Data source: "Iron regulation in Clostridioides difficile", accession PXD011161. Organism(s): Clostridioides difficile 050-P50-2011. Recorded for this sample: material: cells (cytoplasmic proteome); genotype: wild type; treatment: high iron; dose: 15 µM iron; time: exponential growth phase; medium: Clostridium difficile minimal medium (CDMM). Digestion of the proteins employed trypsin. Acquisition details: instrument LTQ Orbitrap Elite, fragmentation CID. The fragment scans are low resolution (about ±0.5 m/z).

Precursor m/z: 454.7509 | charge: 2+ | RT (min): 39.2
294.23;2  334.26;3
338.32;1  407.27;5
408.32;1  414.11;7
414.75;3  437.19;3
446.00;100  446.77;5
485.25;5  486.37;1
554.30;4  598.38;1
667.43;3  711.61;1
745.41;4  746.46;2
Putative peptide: QLLM(ox)IM(ox)K
Assignment confidence: 99%
Could also be: nothing close
Molecular formula: C39H73N9O11S2
Monoisotopic mass: 907.4871 Da
Precursor mass error: +0.2 ppm
Backbone bonds with an ion: 4 of 6
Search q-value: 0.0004
Observed mass: 907.487 Da
Order not shown by the fragments: Q1-L2, M6-K7
Fragment ions:
294.23  y2
334.26  y5^2
407.27  y3
408.32  y3 iso1
446.00  parent-H2O^2
485.25  b4-NH3
486.37  b4-NH3 iso1
554.30  y4
667.43  y5
745.41  b6-NH3
746.46  b6-NH3 iso1